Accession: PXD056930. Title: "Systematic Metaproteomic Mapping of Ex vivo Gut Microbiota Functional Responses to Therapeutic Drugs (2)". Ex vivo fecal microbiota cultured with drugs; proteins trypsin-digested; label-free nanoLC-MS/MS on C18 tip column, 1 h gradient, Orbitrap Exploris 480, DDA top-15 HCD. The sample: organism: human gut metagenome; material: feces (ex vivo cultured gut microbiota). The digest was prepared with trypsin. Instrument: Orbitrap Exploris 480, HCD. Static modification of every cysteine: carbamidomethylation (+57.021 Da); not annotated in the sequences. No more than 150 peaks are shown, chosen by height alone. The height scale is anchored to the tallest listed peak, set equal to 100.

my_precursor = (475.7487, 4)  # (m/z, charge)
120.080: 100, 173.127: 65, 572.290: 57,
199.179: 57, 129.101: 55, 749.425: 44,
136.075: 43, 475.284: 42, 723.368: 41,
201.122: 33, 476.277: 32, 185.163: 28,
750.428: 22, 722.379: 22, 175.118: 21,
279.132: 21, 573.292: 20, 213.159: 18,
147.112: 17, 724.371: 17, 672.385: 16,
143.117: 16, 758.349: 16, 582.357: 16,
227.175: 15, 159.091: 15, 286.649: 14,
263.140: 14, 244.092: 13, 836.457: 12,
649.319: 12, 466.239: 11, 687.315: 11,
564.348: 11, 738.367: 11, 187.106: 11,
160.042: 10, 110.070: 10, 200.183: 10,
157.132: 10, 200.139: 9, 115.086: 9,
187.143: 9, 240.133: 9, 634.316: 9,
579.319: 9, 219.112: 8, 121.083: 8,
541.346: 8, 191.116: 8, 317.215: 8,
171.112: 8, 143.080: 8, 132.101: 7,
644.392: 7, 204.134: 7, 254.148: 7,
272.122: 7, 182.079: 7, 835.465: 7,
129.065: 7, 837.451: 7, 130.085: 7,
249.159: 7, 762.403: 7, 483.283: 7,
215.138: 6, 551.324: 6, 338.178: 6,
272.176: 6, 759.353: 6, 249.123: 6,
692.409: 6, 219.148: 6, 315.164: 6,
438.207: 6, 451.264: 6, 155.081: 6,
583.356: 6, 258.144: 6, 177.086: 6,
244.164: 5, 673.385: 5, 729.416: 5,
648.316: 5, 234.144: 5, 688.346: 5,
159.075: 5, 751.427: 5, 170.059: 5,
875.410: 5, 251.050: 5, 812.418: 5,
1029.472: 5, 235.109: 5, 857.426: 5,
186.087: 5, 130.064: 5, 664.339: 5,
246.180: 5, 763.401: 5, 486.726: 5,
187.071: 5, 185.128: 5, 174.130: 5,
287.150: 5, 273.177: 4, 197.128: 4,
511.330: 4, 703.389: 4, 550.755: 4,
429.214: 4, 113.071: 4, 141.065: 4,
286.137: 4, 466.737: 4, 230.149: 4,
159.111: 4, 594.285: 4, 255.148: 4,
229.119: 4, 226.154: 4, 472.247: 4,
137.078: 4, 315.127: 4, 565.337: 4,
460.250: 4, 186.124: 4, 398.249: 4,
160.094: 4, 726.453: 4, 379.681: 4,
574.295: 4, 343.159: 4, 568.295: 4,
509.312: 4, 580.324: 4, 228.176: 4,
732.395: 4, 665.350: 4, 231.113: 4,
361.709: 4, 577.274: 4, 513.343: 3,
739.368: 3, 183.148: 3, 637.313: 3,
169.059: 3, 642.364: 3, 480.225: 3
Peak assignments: 175.118: y1 | 338.178: y2 | 572.290: y4 | 286.649: y4²⁺ | 687.315: y5 | 758.349: y6 | 379.681: y6²⁺ | 857.426: y7 | 429.214: y7²⁺ | 486.726: y8²⁺ | 1029.472: y9 | 550.755: y10²⁺ | 230.149: b2 | 582.357: b6 | 729.416: b7 | 577.274: y11-H2O²⁺ | 564.348: b6-H2O | 244.092: AGD internal | 254.148: VPG internal | 272.122: GDV internal | 286.137: DVA internal | 315.127: AAGD internal | 343.159: AGDV internal | 110.070: immonium H | 120.080: immonium F | 136.075: immonium Y | 121.083: immonium F iso1 | 137.078: immonium Y iso1 | 287.150: y4²⁺ iso1 | 573.292: y4 iso1 | 574.295: y4 iso2 | 583.356: b6 iso1 | 759.353: y6 iso1
Sequence: TKVPGVFAAGDVADPHYR
How sure: 99%
Other candidates: n/a
Molecular formula: C86H130N24O25 | Calculated monoisotopic mass: 1898.9639 Da | Explained intensity: 27% | Order taken from the database: T1-K2, V3-V6, P15-H16